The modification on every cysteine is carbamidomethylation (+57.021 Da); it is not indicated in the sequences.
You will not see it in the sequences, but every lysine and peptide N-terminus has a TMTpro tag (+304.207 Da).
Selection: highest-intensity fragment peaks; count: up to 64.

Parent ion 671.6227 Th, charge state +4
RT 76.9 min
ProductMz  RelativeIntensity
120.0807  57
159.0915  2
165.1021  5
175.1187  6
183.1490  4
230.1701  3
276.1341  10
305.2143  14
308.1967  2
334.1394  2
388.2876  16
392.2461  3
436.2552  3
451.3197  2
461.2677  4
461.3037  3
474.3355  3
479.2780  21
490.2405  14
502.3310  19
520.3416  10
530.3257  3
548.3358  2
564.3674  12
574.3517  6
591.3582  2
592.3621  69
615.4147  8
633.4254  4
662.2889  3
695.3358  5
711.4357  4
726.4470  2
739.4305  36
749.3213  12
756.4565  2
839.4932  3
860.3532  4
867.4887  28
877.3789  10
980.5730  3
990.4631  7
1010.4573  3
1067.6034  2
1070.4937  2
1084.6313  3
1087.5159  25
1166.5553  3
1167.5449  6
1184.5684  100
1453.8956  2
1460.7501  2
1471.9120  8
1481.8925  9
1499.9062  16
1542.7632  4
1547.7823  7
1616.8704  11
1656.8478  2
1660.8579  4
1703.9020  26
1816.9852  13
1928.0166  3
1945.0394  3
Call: SSIFQISKPPLQSGDWER [99%]
Modifications: only the fixed ones; Elemental formula: C109[13C]14H193N27[15N]4O35; Calculated mass: 2682.4626 Da; Precursor error: -0.4 ppm; Intensity explained: 88%; Protein match: Regulator of G-protein signaling 7-binding protein (Rgs7bp, Q5FVH8); Organism: Rattus norvegicus; Neutral mass: 2682.462 Da
Ions assigned:
mz,ion
120.0807,imm(F)
159.0915,imm(W)
175.1187,y_1
276.1341,int. FQ
305.2143,tag ion
308.1967,int. PPL
392.2461,b_1
436.2552,int. PPLQ
461.2677,b_2-H2O
479.2780,b_2
490.2405,y_3
502.3310,int. SK-H2O
520.3416,int. SK
564.3674,a_3
574.3517,b_3-H2O
592.3621,b_3
615.4147,int. ISK-H2O
633.4254,int. ISK
662.2889,y_5
711.4357,a_4
739.4305,b_4
749.3213,y_6
839.4932,a_5
860.3532,y_7-NH3
867.4887,b_5
877.3789,y_7
980.5730,b_6
990.4631,y_8
1067.6034,b_7
1070.4937,y_9-NH3
1087.5159,y_9
1166.5553,y_10-H2O
1167.5449,y_10-NH3
1184.5684,y_10
1471.9120,a_8
1481.8925,b_8-H2O
1499.9062,b_8
1616.8704,y_11
1703.9020,y_12
1816.9852,y_13
1928.0166,y_14-NH3
1945.0394,y_14

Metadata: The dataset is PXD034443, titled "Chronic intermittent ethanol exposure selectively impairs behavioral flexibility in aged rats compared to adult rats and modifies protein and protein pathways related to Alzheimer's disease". Sample species: Rattus norvegicus. Sample details: material: hippocampus; time: young adult (8 weeks old at start); tmt mix: ethanol gavage and water gavage rats; fraction: 16. The protease used was trypsin. Recorded on Q Exactive HF.